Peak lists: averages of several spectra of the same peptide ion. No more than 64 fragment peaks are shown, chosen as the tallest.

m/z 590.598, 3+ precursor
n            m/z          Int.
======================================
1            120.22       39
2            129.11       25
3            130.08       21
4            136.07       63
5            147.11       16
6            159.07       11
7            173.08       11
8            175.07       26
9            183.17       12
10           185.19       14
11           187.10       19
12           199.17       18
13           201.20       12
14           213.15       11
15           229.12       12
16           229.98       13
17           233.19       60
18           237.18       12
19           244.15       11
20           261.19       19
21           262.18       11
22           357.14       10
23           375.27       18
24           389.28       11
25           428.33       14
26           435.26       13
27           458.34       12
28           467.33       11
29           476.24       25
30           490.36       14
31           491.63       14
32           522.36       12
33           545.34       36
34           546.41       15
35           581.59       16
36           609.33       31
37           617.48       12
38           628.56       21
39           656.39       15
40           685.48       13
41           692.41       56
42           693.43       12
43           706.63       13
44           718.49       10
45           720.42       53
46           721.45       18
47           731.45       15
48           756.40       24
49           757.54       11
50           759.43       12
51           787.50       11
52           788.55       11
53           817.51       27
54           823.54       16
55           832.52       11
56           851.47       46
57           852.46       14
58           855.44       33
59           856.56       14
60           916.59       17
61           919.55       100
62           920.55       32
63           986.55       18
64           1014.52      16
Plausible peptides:
#1 RAM[Oxidation]TPFMYFSM[Oxidation]AER: 99%
Elemental formula: C77H116N20O22S3
Theoretical neutral mass: 1768.7735 Da
Bond coverage: 7 of 13
Order not fixed by the main ion series: R1-T4, P5-F6, M11-E13
Annotated peaks:
175.07 y1
522.36 y4
609.33 y5
756.40 y6
919.55 y7
476.24 b4
720.42 b6
851.47 b7
1014.52 b8
581.59 b9 2+
129.11 a1
545.34 a5
692.41 a6
375.27 y3 or b3
120.22 immonium F
136.07 immonium Y
721.45 b6 isotope
757.54 y6 isotope
852.46 b7 isotope
920.55 y7 isotope

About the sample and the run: Sample organism: Zea mays. Fragmentation by HCD. The fragment scans are low resolution (about ±0.5 m/z).